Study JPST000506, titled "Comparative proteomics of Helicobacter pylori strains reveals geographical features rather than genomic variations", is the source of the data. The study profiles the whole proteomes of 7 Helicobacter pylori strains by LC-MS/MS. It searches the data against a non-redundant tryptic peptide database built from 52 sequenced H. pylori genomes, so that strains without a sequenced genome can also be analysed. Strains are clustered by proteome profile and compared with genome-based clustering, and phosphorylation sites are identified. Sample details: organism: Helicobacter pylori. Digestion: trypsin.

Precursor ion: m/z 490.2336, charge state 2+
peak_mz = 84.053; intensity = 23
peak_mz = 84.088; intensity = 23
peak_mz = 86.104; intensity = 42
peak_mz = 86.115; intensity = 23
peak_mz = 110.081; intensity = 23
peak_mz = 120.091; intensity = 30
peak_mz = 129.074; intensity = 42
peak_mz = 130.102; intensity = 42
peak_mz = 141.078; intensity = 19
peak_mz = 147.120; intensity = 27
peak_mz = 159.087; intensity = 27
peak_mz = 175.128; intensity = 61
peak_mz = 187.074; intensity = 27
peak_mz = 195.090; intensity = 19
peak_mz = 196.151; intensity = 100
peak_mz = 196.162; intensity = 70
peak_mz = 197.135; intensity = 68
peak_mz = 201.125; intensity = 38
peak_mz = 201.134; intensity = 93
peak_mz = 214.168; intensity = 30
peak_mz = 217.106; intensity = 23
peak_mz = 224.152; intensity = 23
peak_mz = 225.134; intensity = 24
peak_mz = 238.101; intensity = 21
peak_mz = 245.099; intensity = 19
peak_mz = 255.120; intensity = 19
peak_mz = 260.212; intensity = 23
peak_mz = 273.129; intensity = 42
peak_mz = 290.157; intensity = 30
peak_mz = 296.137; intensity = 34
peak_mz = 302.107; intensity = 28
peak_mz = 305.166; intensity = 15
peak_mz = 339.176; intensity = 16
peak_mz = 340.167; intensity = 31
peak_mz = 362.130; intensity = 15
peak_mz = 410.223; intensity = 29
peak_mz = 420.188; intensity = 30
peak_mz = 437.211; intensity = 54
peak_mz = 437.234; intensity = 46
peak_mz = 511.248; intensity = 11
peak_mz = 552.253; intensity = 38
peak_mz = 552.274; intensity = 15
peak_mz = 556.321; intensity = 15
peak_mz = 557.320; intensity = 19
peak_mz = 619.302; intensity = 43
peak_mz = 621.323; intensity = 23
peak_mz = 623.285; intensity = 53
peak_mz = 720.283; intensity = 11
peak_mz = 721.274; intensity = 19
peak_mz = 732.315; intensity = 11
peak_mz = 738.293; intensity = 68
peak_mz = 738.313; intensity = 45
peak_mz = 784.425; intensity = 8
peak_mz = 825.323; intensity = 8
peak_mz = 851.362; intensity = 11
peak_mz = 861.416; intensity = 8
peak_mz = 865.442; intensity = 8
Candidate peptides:
1. QIDADFDR (0.99)
Chemical formula: C41H62N12O16
Precursor error: +12.2 ppm
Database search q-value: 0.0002
Observed mass: 978.453 Da
Fragment ions:
225.134	b2-NH3
273.129	y2-NH3
290.157	y2
339.176	b3-H2O
340.167	b3-NH3
410.223	b4-H2O
420.188	y3-NH3
437.211	y3
552.253	y4
623.285	y5
720.283	y6-H2O
721.274	y6-NH3
738.313	y6
851.362	y7